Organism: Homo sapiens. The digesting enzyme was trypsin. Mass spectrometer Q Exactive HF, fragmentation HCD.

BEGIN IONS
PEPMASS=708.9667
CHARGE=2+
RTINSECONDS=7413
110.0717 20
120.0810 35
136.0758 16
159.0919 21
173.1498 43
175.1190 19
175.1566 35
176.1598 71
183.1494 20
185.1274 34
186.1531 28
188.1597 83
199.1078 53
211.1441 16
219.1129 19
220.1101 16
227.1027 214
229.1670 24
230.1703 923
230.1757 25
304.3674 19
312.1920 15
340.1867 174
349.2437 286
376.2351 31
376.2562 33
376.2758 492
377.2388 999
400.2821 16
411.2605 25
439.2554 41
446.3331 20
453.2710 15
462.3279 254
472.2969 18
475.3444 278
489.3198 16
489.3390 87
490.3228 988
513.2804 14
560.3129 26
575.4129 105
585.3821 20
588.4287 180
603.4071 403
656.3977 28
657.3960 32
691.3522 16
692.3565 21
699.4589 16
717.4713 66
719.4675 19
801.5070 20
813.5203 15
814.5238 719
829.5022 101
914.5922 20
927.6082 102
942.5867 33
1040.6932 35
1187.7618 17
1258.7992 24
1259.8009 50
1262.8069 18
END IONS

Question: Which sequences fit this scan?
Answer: [TMT6plex]-FIIPQ[Deamidated]IVK[TMT6plex] (0.99)

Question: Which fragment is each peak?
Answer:
ion	m/z
F immonium	120.08
int(IP-CO)	183.15
int(PQ[Deamidated]-CO)	199.11
int(IP)	211.14
int(PQ[Deamidated])	227.10
whole tag	230.17
int(IPQ[Deamidated])	340.19
a1	349.24
y1	376.28
b1	377.24
int(PQ[Deamidated]IV)	439.26
int(IIPQ[Deamidated])	453.27
a2	462.33
y2	475.34
b2	490.32
a3	575.41
y3	588.43
b3	603.41
y4-H2O	699.46
y4	717.47
a5	801.51
y5	814.52
b5	829.50
a6	914.59
y6	927.61
b6	942.59
y7	1040.69

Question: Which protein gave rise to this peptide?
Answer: L-lactate dehydrogenase B chain (LDHB, P07195), residues 120 to 127.